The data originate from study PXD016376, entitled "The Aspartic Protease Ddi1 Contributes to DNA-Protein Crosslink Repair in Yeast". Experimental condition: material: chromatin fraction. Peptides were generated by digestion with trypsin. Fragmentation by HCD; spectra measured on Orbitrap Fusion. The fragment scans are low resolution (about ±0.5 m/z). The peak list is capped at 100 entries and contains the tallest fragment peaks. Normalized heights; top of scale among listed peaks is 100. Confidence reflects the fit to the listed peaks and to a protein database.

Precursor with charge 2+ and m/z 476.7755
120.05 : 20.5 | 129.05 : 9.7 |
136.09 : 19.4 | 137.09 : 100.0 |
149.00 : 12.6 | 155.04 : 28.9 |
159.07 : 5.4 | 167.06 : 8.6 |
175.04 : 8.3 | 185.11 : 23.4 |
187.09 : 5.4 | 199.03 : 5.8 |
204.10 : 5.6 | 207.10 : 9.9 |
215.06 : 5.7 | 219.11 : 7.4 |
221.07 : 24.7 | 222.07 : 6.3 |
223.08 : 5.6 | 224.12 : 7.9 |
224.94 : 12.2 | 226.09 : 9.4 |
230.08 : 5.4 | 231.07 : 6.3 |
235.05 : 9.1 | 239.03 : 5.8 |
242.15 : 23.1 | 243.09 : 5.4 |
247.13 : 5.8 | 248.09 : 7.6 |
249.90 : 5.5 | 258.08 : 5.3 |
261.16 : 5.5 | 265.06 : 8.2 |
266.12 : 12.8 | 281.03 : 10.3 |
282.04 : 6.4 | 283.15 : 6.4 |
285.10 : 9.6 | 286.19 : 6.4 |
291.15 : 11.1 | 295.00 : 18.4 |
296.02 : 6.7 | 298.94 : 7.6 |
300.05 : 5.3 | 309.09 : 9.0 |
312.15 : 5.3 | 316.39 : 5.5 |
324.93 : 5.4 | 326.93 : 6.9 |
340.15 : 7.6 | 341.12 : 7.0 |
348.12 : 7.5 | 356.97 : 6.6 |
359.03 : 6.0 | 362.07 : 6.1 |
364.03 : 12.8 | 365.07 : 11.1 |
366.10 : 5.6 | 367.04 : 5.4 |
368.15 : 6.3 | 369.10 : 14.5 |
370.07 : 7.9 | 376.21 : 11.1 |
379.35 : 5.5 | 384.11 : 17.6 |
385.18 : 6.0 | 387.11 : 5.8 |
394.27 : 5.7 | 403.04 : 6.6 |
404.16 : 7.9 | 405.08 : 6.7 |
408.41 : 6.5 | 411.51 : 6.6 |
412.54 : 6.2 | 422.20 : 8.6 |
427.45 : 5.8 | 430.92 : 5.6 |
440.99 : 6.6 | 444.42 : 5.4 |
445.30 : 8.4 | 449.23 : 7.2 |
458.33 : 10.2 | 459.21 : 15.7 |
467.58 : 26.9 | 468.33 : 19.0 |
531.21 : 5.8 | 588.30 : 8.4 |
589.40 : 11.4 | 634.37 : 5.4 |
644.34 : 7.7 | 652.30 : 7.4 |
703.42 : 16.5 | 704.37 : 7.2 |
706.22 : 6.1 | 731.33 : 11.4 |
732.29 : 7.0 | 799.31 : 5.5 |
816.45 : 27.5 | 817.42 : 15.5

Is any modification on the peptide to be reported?
Yes; a heavy SILAC label on K1 and a heavy SILAC label on K8.

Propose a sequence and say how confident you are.
K[+8.0142]GDIFTQK[+8.0142]
Probability: 0.99
Alternative assignments: none

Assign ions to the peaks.
120.05 imm. F; 137.09 y1-H2O; 155.04 y1; 265.06 y2-H2O; 266.12 y2-NH3 or y4^2+; 281.03 a3; 291.15 b3-H2O; 309.09 b3; 384.11 y3; 385.18 y3 isotope; 404.16 b4-H2O; 422.20 b4; 467.58 precursor-H2O^2+; 531.21 y4; 644.34 y5; 652.30 b6-H2O; 816.45 y7; 817.42 y7 isotope

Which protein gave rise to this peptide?
ARF guanine-nucleotide exchange factor 2 (GEA2, P39993), residues 1141 to 1148.

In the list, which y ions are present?
y1, y3, y4, y5 and y7.